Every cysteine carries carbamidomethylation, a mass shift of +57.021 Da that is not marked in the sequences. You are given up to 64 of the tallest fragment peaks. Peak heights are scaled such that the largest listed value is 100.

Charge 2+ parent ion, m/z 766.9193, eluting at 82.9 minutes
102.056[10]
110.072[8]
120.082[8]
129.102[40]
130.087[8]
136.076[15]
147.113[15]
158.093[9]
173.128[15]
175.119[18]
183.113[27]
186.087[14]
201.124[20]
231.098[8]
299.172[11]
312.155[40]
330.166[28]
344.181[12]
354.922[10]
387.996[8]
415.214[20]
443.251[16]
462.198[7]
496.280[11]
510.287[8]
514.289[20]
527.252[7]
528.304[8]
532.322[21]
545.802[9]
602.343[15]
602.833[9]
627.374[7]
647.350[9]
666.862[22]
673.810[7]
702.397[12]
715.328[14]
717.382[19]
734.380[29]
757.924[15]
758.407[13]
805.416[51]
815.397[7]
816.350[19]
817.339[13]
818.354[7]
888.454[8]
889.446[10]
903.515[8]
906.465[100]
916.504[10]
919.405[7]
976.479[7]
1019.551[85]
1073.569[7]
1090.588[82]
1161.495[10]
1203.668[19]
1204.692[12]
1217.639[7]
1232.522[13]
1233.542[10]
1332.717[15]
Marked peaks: y1 +K (147.113) | y4 +RQT (532.322) | y5 +D (647.350) | y6 +S (734.380) | y7 +A (805.416) | y8 +T (906.465) | y9 +L (1019.551) | y10 +A (1090.588) | y10 2+ (545.802) | y11 +L (1203.668) | y11 2+ (602.343) | y12 +E (1332.717) | y12 2+ (666.862) | y13 2+ +T (717.382) | b2 +VT (201.124) | b3 +E (330.166) | b4 +L (443.251) | b5 +A (514.289) | b6 +L (627.374) | y1-H2O (129.102) | y1-NH3 (130.087) | y8-H2O (888.454) | y8-NH3 (889.446) | y10-NH3 (1073.569) | b2-H2O (183.113) | b3-H2O (312.155) | b5-H2O (496.280) | a2 (173.128) | precursor-NH3 2+ (758.407) | int. TE (231.098) | int. TEL (344.181) | imm. E (102.056)
Proposed peptides:
- VTELALTASDRQTK (very strong)
PTMs: none
Calculated monoisotopic mass: 1531.8206 Da
Backbone bonds with an ion: 11 of 13
Source protein: DNA-dependent protein kinase catalytic subunit (PRKDC, P78527)
Species: Homo sapiens
Observed mass: 1531.824 Da
Residues whose order the peaks leave open: R11-T13

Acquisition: The sample was obtained from Homo sapiens. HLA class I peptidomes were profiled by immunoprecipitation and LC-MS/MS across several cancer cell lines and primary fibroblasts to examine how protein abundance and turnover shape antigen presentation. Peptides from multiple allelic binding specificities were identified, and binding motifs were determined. The sample: strain: HCC1937; material: cells; extract: HLA class I bound peptides (immunoprecipitation); method: Q Exactive. Fragmentation | HCD.